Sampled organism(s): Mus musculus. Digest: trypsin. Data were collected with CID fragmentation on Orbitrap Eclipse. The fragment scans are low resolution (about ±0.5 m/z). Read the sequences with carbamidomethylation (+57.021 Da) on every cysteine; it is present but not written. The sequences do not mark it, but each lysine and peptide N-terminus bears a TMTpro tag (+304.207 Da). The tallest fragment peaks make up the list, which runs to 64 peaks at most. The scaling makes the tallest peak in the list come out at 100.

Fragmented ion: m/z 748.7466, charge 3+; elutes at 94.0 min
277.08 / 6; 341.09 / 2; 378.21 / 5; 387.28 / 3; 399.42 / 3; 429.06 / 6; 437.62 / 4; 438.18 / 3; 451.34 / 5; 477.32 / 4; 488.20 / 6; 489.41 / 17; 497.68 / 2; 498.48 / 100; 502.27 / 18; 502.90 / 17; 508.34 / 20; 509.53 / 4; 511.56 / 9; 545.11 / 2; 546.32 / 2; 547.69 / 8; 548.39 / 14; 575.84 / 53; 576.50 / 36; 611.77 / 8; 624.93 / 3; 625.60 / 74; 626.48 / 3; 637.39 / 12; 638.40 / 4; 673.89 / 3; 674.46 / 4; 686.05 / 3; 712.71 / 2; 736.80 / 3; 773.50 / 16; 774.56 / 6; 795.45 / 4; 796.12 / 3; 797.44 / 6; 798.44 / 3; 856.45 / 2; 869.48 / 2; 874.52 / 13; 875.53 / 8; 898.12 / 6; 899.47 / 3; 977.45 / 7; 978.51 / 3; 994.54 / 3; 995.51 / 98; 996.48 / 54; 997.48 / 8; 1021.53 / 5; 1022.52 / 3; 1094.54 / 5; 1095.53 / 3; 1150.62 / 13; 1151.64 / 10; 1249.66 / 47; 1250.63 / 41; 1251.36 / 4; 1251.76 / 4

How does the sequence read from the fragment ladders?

Precursor (3+) at m/z 748.7466: neutral mass 2243.218 Da.

y ladder from the C-terminus, baseline water + proton = 19.018:
y1 451.34: +432.32 = K(+304.21)
y2 508.34: +57.00 = G
y3 637.39: +129.05 = E
y4 797.44: +160.05 = C(+57.02)
y6 995.51: +198.07 = a gap consistent with P + T, or V + V
y7 1094.54: +99.03 = V
The gap from the last y ion to the whole peptide (MH+) is 1149.69, which corresponds to residues left unassigned

b ladder, starting at 1.007 for a proton, read from the N-terminus:
b2 546.32: +545.31 = a gap consistent with L/I + Q, after taking off the terminal +304.21
b3 674.46: +128.14 = Q
b4 773.50: +99.04 = V
b5 874.52: +101.02 = T
b6 1021.53: +147.01 = F
b7 1150.62: +129.09 = E
b8 1249.66: +99.04 = V

Partial sequence: (545.31 Da)QVTFEV(198.07 Da)CEGK.

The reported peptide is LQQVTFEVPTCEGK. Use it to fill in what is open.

[TMTpro]-LQ weighs 545.350, for the gap of 545.31.
PT weighs 198.100, for the gap of 198.07.
The peptide's calculated mass is 2243.212 Da.

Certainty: 0.99
Labelled peaks:
- 451.34: y(1)
- 508.34: y(2)
- 637.39: y(3)
- 797.44: y(4)
- 995.51: y(6)
- 498.48: y(6)^2
- 1094.54: y(7)
- 547.69: y(7)^2
- 686.05: y(9)^2
- 546.32: b(2)
- 674.46: b(3)
- 773.50: b(4)
- 874.52: b(5)
- 1021.53: b(6)
- 511.56: b(6)^2
- 1150.62: b(7)
- 575.84: b(7)^2
- 1249.66: b(8)
- 625.60: b(8)^2
- 673.89: b(9)^2
- 977.45: y(6)-H2O
- 856.45: b(5)-H2O
- 795.45: b(11)-H2O^2
- 509.53: y(2) 13C
- 638.40: y(3) 13C
- 774.56: b(4) 13C
- 798.44: y(4) 13C
- 875.53: b(5) 13C
- 996.48: y(6) 13C
- 1022.52: b(6) 13C
- 1095.53: y(7) 13C
- 1151.64: b(7) 13C
- 1250.63: b(8) 13C